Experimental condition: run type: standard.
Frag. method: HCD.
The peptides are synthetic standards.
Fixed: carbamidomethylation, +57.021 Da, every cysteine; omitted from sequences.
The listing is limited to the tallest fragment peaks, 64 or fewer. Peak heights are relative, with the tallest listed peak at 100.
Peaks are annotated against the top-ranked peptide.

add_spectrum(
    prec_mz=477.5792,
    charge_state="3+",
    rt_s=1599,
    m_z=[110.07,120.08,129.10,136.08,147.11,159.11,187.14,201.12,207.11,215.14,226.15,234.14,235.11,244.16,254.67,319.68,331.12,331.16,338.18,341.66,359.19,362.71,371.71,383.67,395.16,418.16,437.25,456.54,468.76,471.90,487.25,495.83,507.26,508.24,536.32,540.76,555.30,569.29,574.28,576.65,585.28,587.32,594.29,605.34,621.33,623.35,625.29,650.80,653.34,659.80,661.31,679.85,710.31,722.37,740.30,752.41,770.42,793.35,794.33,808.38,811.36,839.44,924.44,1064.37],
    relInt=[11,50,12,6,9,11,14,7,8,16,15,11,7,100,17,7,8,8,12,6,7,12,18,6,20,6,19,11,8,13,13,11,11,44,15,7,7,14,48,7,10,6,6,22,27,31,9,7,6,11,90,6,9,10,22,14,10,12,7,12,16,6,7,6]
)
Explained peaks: 147.11 y1 +K, 244.16 y2 +P, 359.19 y3 +D, 487.25 y4 +Q, 574.28 y5 +S, 661.31 y6 +S, 331.16 y6++, 808.38 y7 +F, 201.12 b2 +IS, 338.18 b3 +H, 437.25 b4 +V, 536.32 b5 +V, 623.35 b6 +S, 770.42 b7 +F, 594.29 b11++, 129.10 y1-H2O, 226.15 y2-H2O, 605.34 b6-H2O, 752.41 b7-H2O, 839.44 b8-H2O, 585.28 b11-H2O++, 207.11 int(SF-CO), 235.11 int(SF), 331.12 int(SQD), 418.16 int(SSQD), 110.07 H immonium, 120.08 F immonium
Proposed peptide: ISHVVSFSSQDPK [very strong, 99%]
Measured neutral mass: 1429.716 Da; Order not shown by the fragments: I1-S2